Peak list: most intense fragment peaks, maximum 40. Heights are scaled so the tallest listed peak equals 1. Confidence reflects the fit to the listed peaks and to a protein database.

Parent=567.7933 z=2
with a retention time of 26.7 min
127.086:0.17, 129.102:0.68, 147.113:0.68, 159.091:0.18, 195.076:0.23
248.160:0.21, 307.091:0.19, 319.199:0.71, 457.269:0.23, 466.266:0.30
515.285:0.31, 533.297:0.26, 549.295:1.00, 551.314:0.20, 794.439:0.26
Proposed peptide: NPENTLFATK, near certain
PTMs: none
Formula: C50H79N13O17
Theoretical neutral mass: 1133.5717 Da
Precursor error: +0.3 ppm
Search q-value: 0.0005
Specificity: one end was not made by the enzyme
Residues whose order the peaks leave open: N1-E3, N4-L6
Ions assigned: y1-H2O 129.102; y1 147.113; b2-NH3 195.076; y2 248.160; y3 319.199; y4 466.266; y7 794.439

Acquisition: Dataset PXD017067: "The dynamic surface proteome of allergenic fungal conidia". Live conidia washed in ammonium bicarbonate, shaved with trypsin for 5 min, filtered and dried; secreted proteins purified by C4 SPE and digested. Nano-RSLC C18 reversed-phase, Q Exactive Plus/HF, positive mode, Top10 DDA with HCD. The protease here was trypsin.